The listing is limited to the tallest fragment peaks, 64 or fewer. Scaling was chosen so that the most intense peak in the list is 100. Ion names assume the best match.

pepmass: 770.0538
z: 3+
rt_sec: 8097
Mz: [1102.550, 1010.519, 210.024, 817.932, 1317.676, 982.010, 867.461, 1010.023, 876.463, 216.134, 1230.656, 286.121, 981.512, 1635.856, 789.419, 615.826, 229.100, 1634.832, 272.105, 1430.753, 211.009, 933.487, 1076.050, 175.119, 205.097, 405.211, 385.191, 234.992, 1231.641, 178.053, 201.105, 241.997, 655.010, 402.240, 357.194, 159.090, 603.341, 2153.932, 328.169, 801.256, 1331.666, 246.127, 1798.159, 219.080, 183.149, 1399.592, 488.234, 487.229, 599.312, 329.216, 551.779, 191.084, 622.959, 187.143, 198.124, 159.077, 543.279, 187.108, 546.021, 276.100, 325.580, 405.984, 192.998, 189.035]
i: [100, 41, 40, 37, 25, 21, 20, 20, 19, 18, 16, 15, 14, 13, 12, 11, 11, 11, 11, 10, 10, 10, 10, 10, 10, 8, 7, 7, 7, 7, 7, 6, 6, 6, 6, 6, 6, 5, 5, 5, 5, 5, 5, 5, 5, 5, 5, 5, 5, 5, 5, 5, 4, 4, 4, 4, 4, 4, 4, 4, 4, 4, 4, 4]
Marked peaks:
175.119  y1
603.341  y5
789.419  y6
876.463  y7
1102.550  y9
551.779  y9^2+
1230.656  y10
615.826  y10^2+
1317.676  y11
1430.753  y12
1634.832  y14
817.932  y14^2+
867.461  y15^2+
981.512  y17^2+
1010.023  y18^2+
159.077  b2
272.105  b3-H2O
191.084  internal SM-CO
198.124  internal SK-H2O
201.105  internal PM-CO
205.097  internal GF
216.134  internal SK
219.080  internal SM
229.100  internal PM
276.100  internal SMG
286.121  internal MGP
328.169  internal PMV
329.216  internal LSK
385.191  internal GPMV
405.211  internal GFLS
159.090  imm. W
982.010  y17^2+ isotope
1010.519  y18^2+ isotope
Suggested sequence: ASMGPMVGFLSKPESWSELVR
Reliability: 99%
Elemental formula: C103H162N26O30S2; Monoisotopic mass: 2307.1392 Da; Mass error: +0.2 ppm; Explained intensity: 70%; Cleavages seen: 13 of 20; Precursor neutral mass: 2307.140 Da; Stretches of unproven order: A1-S2, P5-M6, G8-F9, P13-E14, S17-V20

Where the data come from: Species in the dataset: Leishmania tarentolae and Trypanosoma cruzi cruzi. Cryo-EM study of mitoribosomes purified from the kinetoplastid parasites Leishmania tarentolae and Trypanosoma cruzi. Proteomics of the purified mitoribosome samples identifies their protein composition. The two species are analysed separately, without a treatment comparison. Proteins were cut into peptides with trypsin. Spectrometer: Q Exactive.